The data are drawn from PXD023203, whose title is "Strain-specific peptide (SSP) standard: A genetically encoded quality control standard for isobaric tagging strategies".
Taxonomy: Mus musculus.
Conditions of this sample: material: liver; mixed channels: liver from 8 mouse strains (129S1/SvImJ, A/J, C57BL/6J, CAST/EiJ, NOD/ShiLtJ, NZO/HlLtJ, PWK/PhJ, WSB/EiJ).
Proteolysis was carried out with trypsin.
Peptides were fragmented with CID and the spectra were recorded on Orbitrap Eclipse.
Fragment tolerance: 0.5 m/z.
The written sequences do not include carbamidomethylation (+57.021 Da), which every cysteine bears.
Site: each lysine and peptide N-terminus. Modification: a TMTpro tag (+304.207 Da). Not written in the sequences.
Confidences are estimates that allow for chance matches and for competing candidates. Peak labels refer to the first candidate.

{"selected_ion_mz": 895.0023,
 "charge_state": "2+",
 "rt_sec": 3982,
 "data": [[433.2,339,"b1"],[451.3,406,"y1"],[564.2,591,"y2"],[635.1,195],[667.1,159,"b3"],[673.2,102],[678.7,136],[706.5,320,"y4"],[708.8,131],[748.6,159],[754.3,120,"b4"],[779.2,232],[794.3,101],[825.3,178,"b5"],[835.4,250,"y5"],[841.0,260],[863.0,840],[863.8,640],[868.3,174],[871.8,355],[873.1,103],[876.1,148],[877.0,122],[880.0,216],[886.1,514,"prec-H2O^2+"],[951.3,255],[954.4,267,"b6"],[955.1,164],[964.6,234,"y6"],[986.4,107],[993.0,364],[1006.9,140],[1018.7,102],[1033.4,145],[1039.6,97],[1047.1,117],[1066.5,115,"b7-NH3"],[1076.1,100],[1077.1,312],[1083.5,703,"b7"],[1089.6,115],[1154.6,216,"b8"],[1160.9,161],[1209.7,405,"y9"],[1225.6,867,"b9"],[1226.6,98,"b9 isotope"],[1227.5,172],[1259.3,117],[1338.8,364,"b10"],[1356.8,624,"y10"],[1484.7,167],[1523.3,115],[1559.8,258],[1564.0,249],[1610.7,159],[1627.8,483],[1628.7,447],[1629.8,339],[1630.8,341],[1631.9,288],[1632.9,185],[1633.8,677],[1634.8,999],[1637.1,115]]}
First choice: QFSSAEEAALK (confidence 0.99)
Chemical formula: C67[13C]14H131N15[15N]4O25
Theoretical neutral mass: 1787.9915 Da
Error: -0.8 ppm
Intensity explained: 38%
Cleavages seen: 10 of 10
From protein: Methylcrotonoyl-CoA carboxylase beta chain, mitochondrial (Mccc2, Q3ULD5)
Precursor neutral mass: 1787.990 Da
Order not shown by the fragments: none